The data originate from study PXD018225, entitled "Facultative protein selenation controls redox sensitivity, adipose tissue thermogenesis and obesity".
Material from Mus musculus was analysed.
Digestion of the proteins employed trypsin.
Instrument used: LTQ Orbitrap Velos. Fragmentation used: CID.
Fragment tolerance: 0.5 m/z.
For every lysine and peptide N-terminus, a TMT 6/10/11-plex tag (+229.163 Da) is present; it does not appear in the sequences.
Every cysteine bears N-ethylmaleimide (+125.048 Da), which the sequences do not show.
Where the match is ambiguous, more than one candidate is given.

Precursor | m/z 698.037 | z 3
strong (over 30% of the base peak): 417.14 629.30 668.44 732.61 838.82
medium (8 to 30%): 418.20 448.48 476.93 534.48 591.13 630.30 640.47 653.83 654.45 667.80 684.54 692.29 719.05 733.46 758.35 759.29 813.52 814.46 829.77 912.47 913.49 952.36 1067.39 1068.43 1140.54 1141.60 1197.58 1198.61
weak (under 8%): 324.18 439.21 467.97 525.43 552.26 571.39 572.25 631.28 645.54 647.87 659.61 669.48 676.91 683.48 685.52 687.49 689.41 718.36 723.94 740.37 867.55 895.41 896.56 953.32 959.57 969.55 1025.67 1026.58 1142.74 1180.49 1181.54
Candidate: LVELEVLDGHEPDGGQR (confident, 99%)
Monoisotopic mass: 2091.0799 Da
Source protein: Acyl-coenzyme A thioesterase 2, mitochondrial (Acot2, Q9QYR9)
Taxon: Mus musculus
Precursor neutral mass: 2091.089 Da
Cleavage: one end was not made by the enzyme
Peak annotations: b11++ 732.61, y6 629.30, b13++ 838.82, y4 417.14, y6 iso1 630.30, b5 813.52, y9++ 476.93, y7 758.35, b6 912.47, precursor-H2O+++ 692.29, b8 1140.54, b8 iso1 1141.60, y10++ 534.48, y12++ 640.47, b9 1197.58, y10 1067.39, y11++ 591.13, b10++ 667.80, y9 952.36, y4 iso1 418.20, b9 iso1 1198.61, y8++ 448.48, y7 iso1 759.29, b4 684.54, b7 1025.67, b3 571.39, y9 iso1 953.32, y7-H2O 740.37, b16++ 959.57, y11 1180.49, b4 iso1 685.52